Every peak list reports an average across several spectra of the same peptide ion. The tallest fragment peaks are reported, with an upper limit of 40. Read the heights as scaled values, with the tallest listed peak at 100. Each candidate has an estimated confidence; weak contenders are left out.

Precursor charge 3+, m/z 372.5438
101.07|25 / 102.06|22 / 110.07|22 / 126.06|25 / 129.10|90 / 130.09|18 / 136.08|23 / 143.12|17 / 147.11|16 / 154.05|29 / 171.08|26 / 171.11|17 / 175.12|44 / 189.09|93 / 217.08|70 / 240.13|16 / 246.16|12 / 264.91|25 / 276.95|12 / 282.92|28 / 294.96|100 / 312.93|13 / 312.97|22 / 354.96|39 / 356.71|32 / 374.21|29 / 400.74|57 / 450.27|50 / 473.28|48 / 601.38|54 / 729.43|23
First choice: SEVAQKVQAR
Reliability: 99%
Not ruled out: n/a
Formula: C46H82N16O16 | Calculated monoisotopic mass: 1114.6095 Da | Bond coverage: 8 of 9 | Protein match: Bifunctional protein FolD (folD, P24186) | Protein positions: 17-26 | Organism: Escherichia coli
Peak identities:
101.07|25 = Q immonium / 102.06|22 = E immonium / 110.07|22 = ? / 126.06|25 = ? / 129.10|90 = ? / 130.09|18 = ? / 136.08|23 = ? / 143.12|17 = int(VA-CO) / 147.11|16 = ? / 154.05|29 = ? / 171.08|26 = ? / 171.11|17 = int(VA) / 175.12|44 = y1 / 189.09|93 = a2 / 217.08|70 = b2 / 240.13|16 = ? / 246.16|12 = y2 / 264.91|25 = ? / 276.95|12 = ? / 282.92|28 = ? / 294.96|100 = ? / 312.93|13 = ? / 312.97|22 = ? / 354.96|39 = ? / 356.71|32 = y6-NH3 2+ / 374.21|29 = y3 / 400.74|57 = y7 2+ / 450.27|50 = y8 2+ / 473.28|48 = y4 / 601.38|54 = y5 / 729.43|23 = y6

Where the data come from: Sample species: Escherichia coli. The fragmentation method was HCD.